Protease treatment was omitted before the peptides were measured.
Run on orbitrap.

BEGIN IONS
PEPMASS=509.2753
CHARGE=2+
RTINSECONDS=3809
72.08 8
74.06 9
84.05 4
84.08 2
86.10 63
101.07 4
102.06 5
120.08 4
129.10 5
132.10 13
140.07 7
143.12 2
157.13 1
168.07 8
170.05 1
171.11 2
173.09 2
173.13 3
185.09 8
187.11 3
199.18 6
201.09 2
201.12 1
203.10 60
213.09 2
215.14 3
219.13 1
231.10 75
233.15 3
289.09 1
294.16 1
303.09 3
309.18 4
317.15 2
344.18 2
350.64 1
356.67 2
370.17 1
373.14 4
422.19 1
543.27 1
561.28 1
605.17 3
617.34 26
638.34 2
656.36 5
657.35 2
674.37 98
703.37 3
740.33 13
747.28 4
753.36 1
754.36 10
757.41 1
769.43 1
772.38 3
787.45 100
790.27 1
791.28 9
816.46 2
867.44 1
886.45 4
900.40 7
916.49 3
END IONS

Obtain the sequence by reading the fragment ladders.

Taking the precursor at m/z 509.2753 with its charge of 2+, we get a neutral mass of 1016.536 Da.

The y series goes from the C-terminus, and its starting value is water plus a proton (19.018):
y1 132.10: +113.08 = L/I
y2 233.15: +101.05 = T
y 617.34: +384.19 = residues not identified by this step
y 674.37: +57.03 = G
y 787.45: +113.08 = L/I
y 916.49: +129.04 = E
Final y -> MH+: 101.05 = T

b-ion ladder, read starting at the N-terminus, from a single proton (1.007):
b2 231.10: +230.09 = a gap consistent with E + T, or M + V
b3 344.18: +113.08 = L/I
b 886.45: +542.27 = residues not identified by this step
Spacing between the final b ion and MH+ minus water: 113.08 = L/I

That gives TELG[384.19]TL; these steps do not settle the rest. Any L could be I.

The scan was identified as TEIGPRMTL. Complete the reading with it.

Gap 384.19 -> PRM (384.194)
Its calculated mass is 1016.532 Da, and the precursor gives 1016.536.

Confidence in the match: confident, 99%
Labelled peaks: y7 787.45 | y6 674.37 | b2 231.10 | L/I immonium 86.10 | a2 203.10 | y5 617.34 | y1 132.10 | a1 74.06 | E immonium 102.06 | y6-H2O 656.36 | E-H2O immonium 84.05 | y5^2+ 309.18 | b8 886.45 | y2 233.15 | y8 916.49 | y2-H2O 215.14 | int. IG 171.11 | int. IG-CO 143.12 | y6-NH3 657.35 | b2-H2O 213.09 | b3 344.18